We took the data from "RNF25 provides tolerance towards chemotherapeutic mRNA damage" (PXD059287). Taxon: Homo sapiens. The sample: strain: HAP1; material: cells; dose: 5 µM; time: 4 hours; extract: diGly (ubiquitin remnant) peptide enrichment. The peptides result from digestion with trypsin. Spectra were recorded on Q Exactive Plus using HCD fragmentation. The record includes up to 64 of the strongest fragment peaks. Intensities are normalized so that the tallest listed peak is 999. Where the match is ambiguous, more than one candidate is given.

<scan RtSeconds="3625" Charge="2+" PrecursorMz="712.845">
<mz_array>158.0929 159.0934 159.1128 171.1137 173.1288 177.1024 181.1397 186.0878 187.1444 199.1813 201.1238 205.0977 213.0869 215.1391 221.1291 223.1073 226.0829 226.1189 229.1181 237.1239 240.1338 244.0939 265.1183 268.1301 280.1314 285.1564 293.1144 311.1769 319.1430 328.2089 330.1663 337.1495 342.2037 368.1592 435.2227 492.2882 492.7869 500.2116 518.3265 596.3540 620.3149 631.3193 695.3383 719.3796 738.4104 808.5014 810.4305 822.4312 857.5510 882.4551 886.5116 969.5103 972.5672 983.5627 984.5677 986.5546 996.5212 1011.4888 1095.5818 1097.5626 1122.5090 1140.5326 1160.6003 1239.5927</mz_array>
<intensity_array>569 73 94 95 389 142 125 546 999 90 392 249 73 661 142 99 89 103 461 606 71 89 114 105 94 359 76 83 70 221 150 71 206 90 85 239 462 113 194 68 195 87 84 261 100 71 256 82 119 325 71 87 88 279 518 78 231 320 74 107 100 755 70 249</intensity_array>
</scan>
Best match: NAVEEYVYEFR(+6.02)
Conf.: 99%
Mods: a heavy SILAC label on R11
Calculated mass: 1423.6715 Da
Intensity explained: 30%
Protein match: Heat shock protein 105 kDa (HSPH1, Q92598)
Protein's organism: Homo sapiens
Peak annotations: 1140.5326 [y8]; 158.0929 [a2]; 186.0878 [b2]; 285.1564 [b3]; 882.4551 [y6]; 1011.4888 [y7]; 719.3796 [y5]; 1239.5927 [y9]; 328.2089 [y2]; 620.3149 [y4]; 181.1397 [y1]; 268.1301 [b3-NH3]